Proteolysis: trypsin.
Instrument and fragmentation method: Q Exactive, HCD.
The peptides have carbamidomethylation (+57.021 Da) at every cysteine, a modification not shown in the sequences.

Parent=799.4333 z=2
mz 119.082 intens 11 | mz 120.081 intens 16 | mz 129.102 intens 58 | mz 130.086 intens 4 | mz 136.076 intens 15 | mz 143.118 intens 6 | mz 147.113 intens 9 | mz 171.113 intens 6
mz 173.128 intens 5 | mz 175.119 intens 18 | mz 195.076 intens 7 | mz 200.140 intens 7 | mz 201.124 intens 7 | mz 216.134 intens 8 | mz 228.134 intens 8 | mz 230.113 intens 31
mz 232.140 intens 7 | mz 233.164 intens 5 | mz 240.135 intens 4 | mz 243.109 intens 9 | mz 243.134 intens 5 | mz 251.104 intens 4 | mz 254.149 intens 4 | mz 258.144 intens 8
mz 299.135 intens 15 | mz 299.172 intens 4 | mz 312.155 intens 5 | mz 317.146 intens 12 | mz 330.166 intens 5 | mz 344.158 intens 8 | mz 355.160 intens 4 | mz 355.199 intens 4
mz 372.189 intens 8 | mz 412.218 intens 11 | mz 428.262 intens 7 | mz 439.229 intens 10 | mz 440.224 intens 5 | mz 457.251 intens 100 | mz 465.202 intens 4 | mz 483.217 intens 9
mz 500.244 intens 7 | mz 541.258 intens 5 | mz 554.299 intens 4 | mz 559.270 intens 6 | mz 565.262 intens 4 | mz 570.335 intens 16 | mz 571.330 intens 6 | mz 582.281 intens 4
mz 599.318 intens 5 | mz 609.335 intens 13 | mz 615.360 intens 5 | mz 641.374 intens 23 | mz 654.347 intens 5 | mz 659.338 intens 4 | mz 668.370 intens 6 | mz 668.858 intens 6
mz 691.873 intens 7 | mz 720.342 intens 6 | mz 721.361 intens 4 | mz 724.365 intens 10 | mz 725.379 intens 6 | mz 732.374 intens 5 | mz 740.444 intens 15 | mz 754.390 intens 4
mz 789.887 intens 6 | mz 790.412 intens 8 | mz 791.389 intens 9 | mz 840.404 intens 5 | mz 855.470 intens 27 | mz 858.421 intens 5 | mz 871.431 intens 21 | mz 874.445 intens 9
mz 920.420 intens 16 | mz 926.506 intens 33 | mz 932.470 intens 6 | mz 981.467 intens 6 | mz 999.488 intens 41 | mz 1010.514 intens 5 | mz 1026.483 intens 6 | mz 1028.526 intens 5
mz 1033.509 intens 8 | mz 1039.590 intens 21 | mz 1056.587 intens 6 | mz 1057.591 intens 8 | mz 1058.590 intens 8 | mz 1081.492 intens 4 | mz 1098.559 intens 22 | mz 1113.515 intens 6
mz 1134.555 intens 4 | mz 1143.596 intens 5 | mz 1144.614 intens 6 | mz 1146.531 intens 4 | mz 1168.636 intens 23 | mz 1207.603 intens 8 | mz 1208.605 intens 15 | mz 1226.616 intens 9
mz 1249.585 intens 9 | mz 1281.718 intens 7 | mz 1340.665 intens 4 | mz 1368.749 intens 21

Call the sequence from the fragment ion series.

The precursor m/z of 799.4333 at charge 2+ translates to a neutral mass of 1596.852 Da.

y-ion series, C-terminus onward, starting at 19.018 (water plus a proton):
y1 175.119: +156.101 = R
y2 232.140: +57.021 = G
y4 457.251: +225.111 = a gap that fits P + Q (order open)
y5 570.335: +113.084 = L/I
y6 641.374: +71.039 = A
y7 740.444: +99.070 = V
y8 855.470: +115.026 = D
y9 926.506: +71.036 = A
y10 1039.590: +113.084 = L/I
y11 1168.636: +129.046 = E
y12 1281.718: +113.082 = L/I
y13 1368.749: +87.031 = S
Interval from the last y ion to the full peptide (MH+): 229.11 = a gap that fits Q + T (order open)

b ladder (N-terminus first), start = proton (1.007):
b2 230.113: +229.106 = a gap that fits Q + T (order open)
b3 317.146: +87.033 = S
b5 559.270: +242.124 = a gap that fits E + L/I, or K + N (order open)
b? 858.421: +299.151 = a gap that fits L/I + W (order open)
b? 1028.526: +170.105 = a gap that fits A + V, or G + L/I (order open)

These steps get as far as [229.106]SLELADVAL[225.111]GR, leaving the gaps open. Leu and Ile weigh the same, so both are written L.

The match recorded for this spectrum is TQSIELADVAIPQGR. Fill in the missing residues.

TQ accounts for the 229.106 gap (calc. 229.106).
PQ accounts for the 225.111 gap (calc. 225.111).
Its calculated mass is 1596.847 Da, and the precursor gives 1596.852.

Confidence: 99%
Assigned peaks: 143.118 = int VA-CO, 171.113 = int VA, 173.128 = int SI-CO, 175.119 = y1+, 201.124 = int SI, 230.113 = b2+, 232.140 = y2+, 243.134 = int IE, 299.135 = b3-H2O+, 312.155 = int SIE-H2O, 317.146 = b3+, 330.166 = int SIE, 412.218 = b4-H2O+, 440.224 = y4-NH3+, 457.251 = y4+, 541.258 = b5-H2O+, 559.270 = b5+, 570.335 = y5+, 641.374 = y6+, 654.347 = b6-H2O+, 725.379 = b7-H2O+, 740.444 = y7+, 840.404 = b8-H2O+, 855.470 = y8+, 858.421 = b8+, 926.506 = y9+, 1010.514 = b10-H2O+, 1028.526 = b10+, 1039.590 = y10+, 1168.636 = y11+, 1281.718 = y12+, 1368.749 = y13+